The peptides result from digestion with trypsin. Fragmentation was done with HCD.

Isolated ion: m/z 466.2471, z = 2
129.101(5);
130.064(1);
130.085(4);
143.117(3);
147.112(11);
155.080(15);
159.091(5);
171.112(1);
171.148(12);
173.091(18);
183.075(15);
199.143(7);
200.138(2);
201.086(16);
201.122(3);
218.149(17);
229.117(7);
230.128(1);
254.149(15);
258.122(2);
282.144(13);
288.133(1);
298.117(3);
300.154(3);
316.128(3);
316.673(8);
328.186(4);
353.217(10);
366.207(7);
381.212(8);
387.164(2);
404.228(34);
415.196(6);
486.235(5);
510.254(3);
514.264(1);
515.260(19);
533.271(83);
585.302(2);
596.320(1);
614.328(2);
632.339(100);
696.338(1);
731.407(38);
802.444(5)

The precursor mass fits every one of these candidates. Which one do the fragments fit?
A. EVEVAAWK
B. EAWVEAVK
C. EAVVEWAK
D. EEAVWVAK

The peptide is EAVVEWAK (C). Matches among the b and y ions: 4 for A, 7 for B, 11 for C and 3 for D.

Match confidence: secure
Peaks accounted for:
| m/z | ion |
|---|---|
| 147.112 | y1 |
| 218.149 | y2 |
| 404.228 | y3 |
| 533.271 | y4 |
| 632.339 | y5 |
| 316.673 | y5++ |
| 731.407 | y6 |
| 366.207 | y6++ |
| 802.444 | y7 |
| 201.086 | b2 |
| 300.154 | b3 |
| 129.101 | y1-H2O |
| 130.085 | y1-NH3 |
| 200.138 | y2-H2O |
| 201.122 | y2-NH3 |
| 515.260 | y4-H2O |
| 614.328 | y5-H2O |
| 183.075 | b2-H2O |
| 282.144 | b3-H2O |
| 381.212 | b4-H2O |
| 510.254 | b5-H2O |
| 696.338 | b6-H2O |
| 173.091 | a2 |
| 143.117 | internal-AV-CO |
| 171.112 | internal-AV |
| 171.148 | internal-VV-CO |
| 199.143 | internal-VV |
| 229.117 | internal-VE |
| 230.128 | internal-WA-CO |
| 258.122 | internal-WA |
| 288.133 | internal-EW-CO |
| 298.117 | internal-EW-H2O |
| 316.128 | internal-EW |
| 328.186 | internal-VVE |
| 387.164 | internal-EWA |
| 415.196 | internal-VEW |
| 486.235 | internal-VEWA |
| 514.264 | internal-VVEW |
| 159.091 | immonium W |